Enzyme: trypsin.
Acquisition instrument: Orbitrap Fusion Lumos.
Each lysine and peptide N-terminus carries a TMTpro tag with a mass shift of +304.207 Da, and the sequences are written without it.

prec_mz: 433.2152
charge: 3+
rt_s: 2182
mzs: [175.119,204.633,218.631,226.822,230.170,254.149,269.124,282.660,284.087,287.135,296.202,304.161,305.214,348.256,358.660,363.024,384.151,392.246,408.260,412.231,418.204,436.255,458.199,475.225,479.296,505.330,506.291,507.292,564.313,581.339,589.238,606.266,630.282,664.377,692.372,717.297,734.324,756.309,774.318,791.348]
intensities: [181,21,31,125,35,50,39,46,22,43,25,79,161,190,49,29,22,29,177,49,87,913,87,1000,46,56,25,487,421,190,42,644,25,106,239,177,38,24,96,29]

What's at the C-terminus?
The residue is arginine (R).

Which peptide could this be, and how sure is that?
MAGQMGNER (prob. 0.99)

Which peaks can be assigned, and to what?
y1 (175.119), y2-NH3 (287.135), y2 (304.161), whole tag (305.214), y6-H2O++ (358.660), a1 (408.260), y3 (418.204), b1 (436.255), y4-NH3 (458.199), y4 (475.225), a2 (479.296), b2 (507.292), b3 (564.313), y5-NH3 (589.238), y5 (606.266), a4 (664.377), b4 (692.372), y6-NH3 (717.297), y6 (734.324), y7-NH3 (774.318), y7 (791.348)

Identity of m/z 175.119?
You are looking at y1 at m/z 175.119, which corresponds to the last residue (R), charge 1+.

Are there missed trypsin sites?
Zero missed sites.

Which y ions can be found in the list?
y1, y2, y3, y4, y5, y6 and y7.

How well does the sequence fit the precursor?
Theoretical m/z = 433.2153, thus error = -0.1 ppm.